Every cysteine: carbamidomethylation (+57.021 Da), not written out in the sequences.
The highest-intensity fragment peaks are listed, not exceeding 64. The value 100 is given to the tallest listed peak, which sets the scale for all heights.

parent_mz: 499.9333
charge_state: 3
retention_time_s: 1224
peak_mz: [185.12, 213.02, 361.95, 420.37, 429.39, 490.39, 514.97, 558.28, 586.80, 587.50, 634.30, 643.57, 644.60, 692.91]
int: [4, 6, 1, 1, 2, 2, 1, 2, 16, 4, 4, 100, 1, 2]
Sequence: IVIGSGSCGIAAGAHK - 90%
Mods: only the fixed ones; Chemical formula: C63H108N20O20S; Monoisotopic mass: 1496.7769 Da; Error: +0.7 ppm; Intensity explained: 91%; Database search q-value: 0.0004; Protein match: NADH-quinone oxidoreductase subunit NuoF (FXB42_01830, A0A5D0WX77); Residues: 3-18; Precursor neutral mass: 1496.778 Da; Order not shown by the fragments: I1-V2, S5-K16
Peak labels: 643.57: y14(2+) | 586.80: y13(2+) | 213.02: b2 | 634.30: y14-H2O(2+) | 185.12: a2 | 429.39: y14(3+) | 558.28: y12(2+)

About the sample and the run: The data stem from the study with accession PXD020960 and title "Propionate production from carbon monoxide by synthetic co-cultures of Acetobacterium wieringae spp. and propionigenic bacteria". The study covers Acetobacterium wieringae and Anaerotignum neopropionicum DSM 3847. Sample conditions: strain: Acetobacterium wieringae strain JM + Anaerotignum neopropionicum DSM 3847; material: cell pellet; treatment: carbon monoxide with 20 mM acetate; medium: basal medium with 1 mM formate, 0.1 g/L yeast extract, 20 mM acetate, CO/N2/CO2 (50:30:20) headspace; time: day 15; extract: SDS lysate, in-gel trypsin digest; fraction: gel slice 2. Enzyme used for proteolysis: trypsin. Recorded with CID fragmentation (instrument: LTQ Orbitrap). The fragment scans are low resolution (about ±0.5 m/z).